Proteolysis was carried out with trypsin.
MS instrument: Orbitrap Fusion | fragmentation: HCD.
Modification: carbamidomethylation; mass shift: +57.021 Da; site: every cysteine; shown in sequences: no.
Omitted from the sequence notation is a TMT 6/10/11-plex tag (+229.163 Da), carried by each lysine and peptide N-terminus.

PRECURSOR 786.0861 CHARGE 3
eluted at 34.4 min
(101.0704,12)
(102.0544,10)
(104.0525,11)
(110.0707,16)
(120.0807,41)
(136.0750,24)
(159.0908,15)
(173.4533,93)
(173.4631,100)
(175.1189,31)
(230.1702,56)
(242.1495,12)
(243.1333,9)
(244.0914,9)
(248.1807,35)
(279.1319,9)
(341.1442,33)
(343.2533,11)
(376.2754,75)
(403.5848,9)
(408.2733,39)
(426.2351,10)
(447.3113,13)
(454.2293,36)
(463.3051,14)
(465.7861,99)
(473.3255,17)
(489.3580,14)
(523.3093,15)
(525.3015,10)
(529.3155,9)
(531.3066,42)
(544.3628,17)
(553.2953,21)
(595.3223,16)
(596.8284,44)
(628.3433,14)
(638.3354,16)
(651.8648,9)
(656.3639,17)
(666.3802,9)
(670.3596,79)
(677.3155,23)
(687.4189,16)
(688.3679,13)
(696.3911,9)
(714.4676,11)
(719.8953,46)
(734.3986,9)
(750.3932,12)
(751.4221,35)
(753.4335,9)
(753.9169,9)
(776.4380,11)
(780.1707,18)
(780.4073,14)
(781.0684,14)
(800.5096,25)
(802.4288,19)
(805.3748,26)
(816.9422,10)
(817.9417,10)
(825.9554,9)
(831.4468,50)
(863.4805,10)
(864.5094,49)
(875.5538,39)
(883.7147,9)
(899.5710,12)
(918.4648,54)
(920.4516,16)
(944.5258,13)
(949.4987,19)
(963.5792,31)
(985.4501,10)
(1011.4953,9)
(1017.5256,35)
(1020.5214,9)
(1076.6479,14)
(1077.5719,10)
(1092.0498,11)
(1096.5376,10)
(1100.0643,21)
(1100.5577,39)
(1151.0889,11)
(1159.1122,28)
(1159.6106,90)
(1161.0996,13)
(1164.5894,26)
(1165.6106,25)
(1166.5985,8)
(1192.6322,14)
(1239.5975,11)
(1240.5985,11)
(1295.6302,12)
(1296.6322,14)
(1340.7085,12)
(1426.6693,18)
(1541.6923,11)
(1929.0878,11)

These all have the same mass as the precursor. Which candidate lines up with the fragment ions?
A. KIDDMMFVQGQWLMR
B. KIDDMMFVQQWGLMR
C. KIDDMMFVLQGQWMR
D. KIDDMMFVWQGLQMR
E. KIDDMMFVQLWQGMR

C; KIDDMMFVLQGQWMR. Matched b and y ions stand at 14 for A, 14 for B, 17 for C, 14 for D and 15 for E.

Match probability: 99%
Assigned peaks: 101.0704 is immonium Q, 104.0525 is immonium M, 120.0807 is immonium F, 159.0908 is immonium W, 175.1189 is y1, 230.1702 is tag ion, 408.2733 is b3^2, 465.7861 is b4^2, 531.3066 is b5^2, 596.8284 is b6^2, 670.3596 is b7^2, 677.3155 is y5, 719.8953 is b8^2, 776.4380 is b9^2, 780.4073 is parent-17^3, 805.3748 is y6, 831.4468 is b10-18^2, 918.4648 is y7, 1017.5256 is y8, 1164.5894 is y9, 1192.6322 is b6, 1295.6302 is y10, 1296.6322 is y10 isotope, 1426.6693 is y11, 1541.6923 is y12